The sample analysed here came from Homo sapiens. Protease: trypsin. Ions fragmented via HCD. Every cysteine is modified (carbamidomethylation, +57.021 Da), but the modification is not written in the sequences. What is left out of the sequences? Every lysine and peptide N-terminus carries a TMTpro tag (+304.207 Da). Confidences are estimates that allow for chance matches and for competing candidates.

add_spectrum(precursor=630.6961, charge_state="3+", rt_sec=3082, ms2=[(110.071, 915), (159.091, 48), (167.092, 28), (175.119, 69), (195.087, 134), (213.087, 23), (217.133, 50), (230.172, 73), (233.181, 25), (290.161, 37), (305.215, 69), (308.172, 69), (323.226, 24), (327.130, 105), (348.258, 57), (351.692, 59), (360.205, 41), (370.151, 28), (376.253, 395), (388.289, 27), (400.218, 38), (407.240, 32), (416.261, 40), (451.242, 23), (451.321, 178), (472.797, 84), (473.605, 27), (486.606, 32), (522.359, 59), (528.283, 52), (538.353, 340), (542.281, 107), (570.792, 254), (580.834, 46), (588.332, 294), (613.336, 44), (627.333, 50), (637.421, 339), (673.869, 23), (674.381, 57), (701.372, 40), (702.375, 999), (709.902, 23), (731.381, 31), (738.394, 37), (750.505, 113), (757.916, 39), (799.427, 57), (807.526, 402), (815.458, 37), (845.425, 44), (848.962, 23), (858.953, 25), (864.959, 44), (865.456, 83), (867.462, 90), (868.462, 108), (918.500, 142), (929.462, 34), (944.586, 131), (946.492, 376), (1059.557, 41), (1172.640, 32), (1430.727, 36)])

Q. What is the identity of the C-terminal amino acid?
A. Residue: lysine (K).

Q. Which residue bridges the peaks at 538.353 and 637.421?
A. The match is valine (V): gap 99.068, residue mass 99.068.

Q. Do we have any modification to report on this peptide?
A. Modifications to report: none.

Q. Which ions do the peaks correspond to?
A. 451.321 (y1) | 538.353 (y2) | 637.421 (y3) | 750.505 (y4) | 807.526 (y5) | 944.586 (y6) | 472.797 (y6^2) | 757.916 (y11^2) | 376.253 (b1) | 588.332 (b3) | 702.375 (b4) | 799.427 (b5) | 946.492 (b6) | 542.281 (b7^2) | 570.792 (b8^2) | 627.333 (b9^2) | 929.462 (b6-NH3) | 348.258 (a1) | 674.381 (a4) | 918.500 (a6) | 167.092 (int(HG-CO)) | 195.087 (int(HG)) | 213.087 (int(PD)) | 308.172 (int(HGI)) | 327.130 (int(PDN)) | 407.240 (int(HGIV)) | 110.071 (H immonium) | 305.215 (cleaved tag)

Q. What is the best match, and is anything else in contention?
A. APDNPFHGIVSK
Assignment confidence: confident

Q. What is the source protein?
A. Vacuolar protein sorting-associated protein 53 homolog (VPS53, Q5VIR6), residues 412 to 423.

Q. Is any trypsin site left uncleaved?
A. No.

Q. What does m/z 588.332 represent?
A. m/z 588.332 is b3: the first 3 residues (APD), charge 1+.